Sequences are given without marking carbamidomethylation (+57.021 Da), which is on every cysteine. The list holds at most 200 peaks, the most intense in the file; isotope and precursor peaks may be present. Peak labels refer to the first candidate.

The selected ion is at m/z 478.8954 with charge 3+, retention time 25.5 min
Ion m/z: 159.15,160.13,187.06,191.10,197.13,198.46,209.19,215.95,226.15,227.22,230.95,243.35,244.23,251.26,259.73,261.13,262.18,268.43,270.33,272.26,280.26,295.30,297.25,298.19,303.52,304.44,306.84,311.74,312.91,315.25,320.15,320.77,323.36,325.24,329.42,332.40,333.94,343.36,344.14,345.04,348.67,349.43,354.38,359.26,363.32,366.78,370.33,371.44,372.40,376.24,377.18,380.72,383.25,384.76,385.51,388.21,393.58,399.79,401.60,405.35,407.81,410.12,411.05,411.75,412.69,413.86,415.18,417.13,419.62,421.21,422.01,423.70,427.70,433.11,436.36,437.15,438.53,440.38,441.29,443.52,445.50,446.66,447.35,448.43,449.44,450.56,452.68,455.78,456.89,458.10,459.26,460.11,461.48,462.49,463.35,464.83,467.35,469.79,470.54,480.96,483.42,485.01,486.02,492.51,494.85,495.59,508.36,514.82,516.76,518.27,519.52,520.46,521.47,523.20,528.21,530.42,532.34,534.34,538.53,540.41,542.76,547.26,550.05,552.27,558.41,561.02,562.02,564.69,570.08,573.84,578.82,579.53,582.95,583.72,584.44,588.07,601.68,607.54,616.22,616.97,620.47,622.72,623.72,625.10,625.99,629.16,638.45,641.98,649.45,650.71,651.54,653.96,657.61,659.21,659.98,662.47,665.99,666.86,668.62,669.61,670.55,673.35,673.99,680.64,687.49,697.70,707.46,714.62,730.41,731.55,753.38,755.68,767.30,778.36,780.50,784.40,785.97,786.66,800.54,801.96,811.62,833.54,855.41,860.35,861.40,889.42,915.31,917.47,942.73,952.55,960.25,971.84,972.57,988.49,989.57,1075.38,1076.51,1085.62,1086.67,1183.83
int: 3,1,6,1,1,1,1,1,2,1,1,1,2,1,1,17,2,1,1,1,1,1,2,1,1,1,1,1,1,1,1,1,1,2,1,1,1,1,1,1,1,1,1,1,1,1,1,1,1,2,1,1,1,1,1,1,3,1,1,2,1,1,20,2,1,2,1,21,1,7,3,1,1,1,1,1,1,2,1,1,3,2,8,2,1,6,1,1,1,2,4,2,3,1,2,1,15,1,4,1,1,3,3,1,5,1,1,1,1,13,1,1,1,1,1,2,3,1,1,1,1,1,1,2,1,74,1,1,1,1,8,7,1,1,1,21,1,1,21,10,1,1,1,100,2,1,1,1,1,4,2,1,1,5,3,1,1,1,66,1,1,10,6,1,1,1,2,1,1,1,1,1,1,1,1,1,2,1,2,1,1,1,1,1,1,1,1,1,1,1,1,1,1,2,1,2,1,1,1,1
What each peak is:
261.13 → y(2)
447.35 → y(4)
518.27 → y(5)
532.34 → y(9)^2+
561.02 → y(10)^2+
625.10 → y(11)^2+
417.13 → y(11)^3+
668.62 → y(12)^2+
187.06 → b(2)
393.58 → b(7)^2+
988.49 → b(9)
494.85 → b(9)^2+
530.42 → b(10)^2+
588.07 → b(11)^2+
411.05 → y(11)-H2O^3+
297.25 → b(3)-H2O
578.82 → b(11)-H2O^2+
159.15 → a(2)
616.22 → y(11)-NH3^2+ or y(11)-H2O^2+
448.43 → y(4) isotope
989.57 → b(9) isotope
First choice: VSQGEREMAADNK
Conf.: high
Modifications: none
Mass error: +5.2 ppm
Explained intensity: 64%
Bonds covered: 9 of 12
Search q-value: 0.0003
Protein: Chaperone protein DnaK (dnaK, O33528)
Protein positions: 435-447
Measured neutral mass: 1433.664 Da

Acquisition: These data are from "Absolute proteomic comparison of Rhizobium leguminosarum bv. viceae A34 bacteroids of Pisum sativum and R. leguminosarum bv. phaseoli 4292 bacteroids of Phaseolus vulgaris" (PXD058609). Recorded for this sample: material: root nodule bacteroids. Peptides were generated by digestion with trypsin. Instrument = LTQ Orbitrap; fragmentation = CID. Fragment tolerance: 0.5 m/z.